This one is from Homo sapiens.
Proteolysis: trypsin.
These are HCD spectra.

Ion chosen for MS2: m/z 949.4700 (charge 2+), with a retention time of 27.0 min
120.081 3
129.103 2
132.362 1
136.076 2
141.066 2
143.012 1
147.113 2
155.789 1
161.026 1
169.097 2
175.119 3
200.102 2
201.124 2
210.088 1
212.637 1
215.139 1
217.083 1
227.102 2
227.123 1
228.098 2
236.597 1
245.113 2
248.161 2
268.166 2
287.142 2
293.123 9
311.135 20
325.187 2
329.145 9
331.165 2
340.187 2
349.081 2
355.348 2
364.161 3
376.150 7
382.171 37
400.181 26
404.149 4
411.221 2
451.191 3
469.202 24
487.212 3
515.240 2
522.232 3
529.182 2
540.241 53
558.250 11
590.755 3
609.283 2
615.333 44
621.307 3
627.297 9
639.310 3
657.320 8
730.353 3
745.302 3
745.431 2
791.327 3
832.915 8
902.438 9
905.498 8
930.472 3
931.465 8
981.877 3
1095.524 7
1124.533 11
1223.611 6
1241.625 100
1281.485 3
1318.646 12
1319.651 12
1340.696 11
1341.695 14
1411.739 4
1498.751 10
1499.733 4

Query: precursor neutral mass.
Mass (neutral) 1896.925 Da, computed as (m/z − 1.00728) × 2.

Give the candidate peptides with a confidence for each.
1) [Carbamyl]-PSTASAVPELATDPELEK | 99%

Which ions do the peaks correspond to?
129.103 → y1-H2O+
141.066 → b1+
147.113 → y1+
200.102 → a2+
210.088 → b2-H2O+
217.083 → int(TD)
227.102 → int(PE)
228.098 → b2+
268.166 → int(AVP)
311.135 → b3-H2O+
329.145 → b3+
340.187 → int(PEL)
382.171 → b4-H2O+
400.181 → b4+
411.221 → int(PELA)
469.202 → b5-H2O+
487.212 → b5+
540.241 → b6-H2O+
558.250 → b6+
615.333 → y5+
621.307 → y11++
627.297 → int(PELATD)
639.310 → b7-H2O+
657.320 → b7+
730.353 → y6+
902.438 → y8+
1223.611 → y11-H2O+
1241.625 → y11+
1340.696 → y12+
1341.695 → y12+ iso1
1411.739 → y13+
1498.751 → y14+

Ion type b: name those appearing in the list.
b1, b2, b3, b4, b5, b6 and b7.

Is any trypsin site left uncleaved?
Zero.

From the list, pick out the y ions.
y1, y5, y6, y8, y11, y12, y13 and y14.